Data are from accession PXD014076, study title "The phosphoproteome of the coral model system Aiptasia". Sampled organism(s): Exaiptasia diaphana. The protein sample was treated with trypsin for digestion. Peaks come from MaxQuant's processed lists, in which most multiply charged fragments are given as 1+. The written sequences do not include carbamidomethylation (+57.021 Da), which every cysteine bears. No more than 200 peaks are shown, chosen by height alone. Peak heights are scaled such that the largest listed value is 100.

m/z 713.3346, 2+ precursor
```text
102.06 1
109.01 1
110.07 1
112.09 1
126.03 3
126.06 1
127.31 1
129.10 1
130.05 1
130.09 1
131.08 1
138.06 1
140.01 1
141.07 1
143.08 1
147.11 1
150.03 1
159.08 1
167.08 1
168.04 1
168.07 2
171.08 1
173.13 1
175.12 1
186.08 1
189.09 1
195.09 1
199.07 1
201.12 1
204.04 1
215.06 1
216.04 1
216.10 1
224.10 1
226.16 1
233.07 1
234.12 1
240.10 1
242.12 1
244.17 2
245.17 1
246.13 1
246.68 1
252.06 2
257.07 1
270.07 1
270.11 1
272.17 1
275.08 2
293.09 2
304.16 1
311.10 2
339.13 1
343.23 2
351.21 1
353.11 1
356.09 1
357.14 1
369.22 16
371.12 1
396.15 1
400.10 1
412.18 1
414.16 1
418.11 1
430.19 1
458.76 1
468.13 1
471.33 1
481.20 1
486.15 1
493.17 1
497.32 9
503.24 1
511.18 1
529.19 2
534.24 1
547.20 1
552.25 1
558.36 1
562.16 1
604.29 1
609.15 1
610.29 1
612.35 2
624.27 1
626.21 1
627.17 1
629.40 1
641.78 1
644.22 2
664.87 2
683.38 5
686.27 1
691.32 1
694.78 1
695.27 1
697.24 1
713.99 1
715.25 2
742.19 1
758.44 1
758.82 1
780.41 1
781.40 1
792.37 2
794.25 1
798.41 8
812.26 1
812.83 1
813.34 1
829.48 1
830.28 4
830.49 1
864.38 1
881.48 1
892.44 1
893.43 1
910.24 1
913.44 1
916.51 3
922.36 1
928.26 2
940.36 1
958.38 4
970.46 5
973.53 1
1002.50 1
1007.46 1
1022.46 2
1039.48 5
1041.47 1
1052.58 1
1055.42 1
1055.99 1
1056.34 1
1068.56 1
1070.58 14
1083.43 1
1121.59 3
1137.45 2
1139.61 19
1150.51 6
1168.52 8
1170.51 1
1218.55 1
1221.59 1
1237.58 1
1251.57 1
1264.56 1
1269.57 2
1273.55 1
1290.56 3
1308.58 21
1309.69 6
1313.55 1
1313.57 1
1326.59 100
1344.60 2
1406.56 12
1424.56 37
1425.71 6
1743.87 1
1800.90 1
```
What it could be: {"TSS(ph)PGSAEASKPVK": 0.85}
Modified residues: phosphorylation on S3; Elemental formula: C56H97N16O25P; Calculated mass: 1424.6548 Da; Mass error: -0.1 ppm; Bond coverage: 11 of 13; Protein's organism: Exaiptasia diaphana; Precursor neutral mass: 1424.655 Da; Order taken from the database: T1-S2, P12-V13
Assigned peaks: 102.06 immonium E, 129.10 y1-18, 130.09 y1-17, 147.11 y1, 171.08 b2-18, 189.09 b2, 343.23 y3, 356.09 b3, 412.18 b5-98, 458.76 y9^2+, 471.33 y4, 558.36 y5, 610.29 y12-18^2+, 629.40 y6, 758.44 y7, 829.48 y8, 916.51 y9, 973.53 y10, 1052.58 y11-18, 1070.58 y11, 1083.43 b11, 1139.61 y12-98, 1237.58 y12